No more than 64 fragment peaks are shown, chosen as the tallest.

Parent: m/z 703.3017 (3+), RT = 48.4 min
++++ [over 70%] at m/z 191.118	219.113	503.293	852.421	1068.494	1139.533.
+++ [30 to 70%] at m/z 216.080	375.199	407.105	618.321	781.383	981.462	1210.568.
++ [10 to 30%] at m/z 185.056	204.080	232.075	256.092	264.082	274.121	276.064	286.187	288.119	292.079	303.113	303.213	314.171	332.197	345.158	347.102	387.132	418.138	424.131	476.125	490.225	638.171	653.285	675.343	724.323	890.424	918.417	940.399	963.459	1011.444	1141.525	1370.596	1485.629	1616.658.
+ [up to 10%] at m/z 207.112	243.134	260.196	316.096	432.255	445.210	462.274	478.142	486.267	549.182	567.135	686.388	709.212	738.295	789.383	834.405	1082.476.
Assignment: FAIC(+57.02)MDC(+57.02)AASEAYDAERK
Estimated probability: 0.99
Bonds covered: 15 of 17
Taxon: Leishmania mexicana
Precursor neutral mass: 2106.883 Da
Residues whose order the peaks leave open: F1-A2, R17-K18
Matched peaks: 1068.494 (y9), 503.293 (y4), 191.118 (a2), 219.113 (b2), 852.421 (y7), 1139.533 (y10), 407.105 (int. C(+57.02)MD), 781.383 (y6), 618.321 (y5), 1210.568 (y11), 981.462 (y8), 264.082 (int. C(+57.02)M-CO), 1485.629 (y13), 292.079 (int. C(+57.02)M), 303.213 (y2), 1370.596 (y12), 274.121 (int. IC(+57.02)), 347.102 (int. DC(+57.02)A), 303.113 (int. C(+57.02)AA), 276.064 (int. DC(+57.02)), 232.075 (int. C(+57.02)A), 204.080 (int. C(+57.02)A-CO), 963.459 (y8-H2O), 418.138 (int. DC(+57.02)AA), 345.158 (int. AIC(+57.02)), 288.119 (int. ASE), 332.197 (b3), 286.187 (y2-NH3), 1616.658 (y14), 834.405 (y7-H2O), 478.142 (int. MDC(+57.02)A), 486.267 (y4-NH3), 738.295 (b6), 567.135 (int. C(+57.02)MDC(+57.02)), 432.255 (y3)

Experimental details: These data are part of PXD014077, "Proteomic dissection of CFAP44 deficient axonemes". The sample derives from Leishmania mexicana MHOM/GT/2001/U1103. Sample conditions: strain: MHOM/GT/2001/U1103 Cas9 T7; material: flagellar skeletons (axonemes) of promastigotes; genotype: parental (Cas9 T7); extract: detergent- and salt-insoluble flagellar skeleton fraction. Protease used: trypsin. Fragmentation was carried out by HCD, with Q Exactive as the instrument.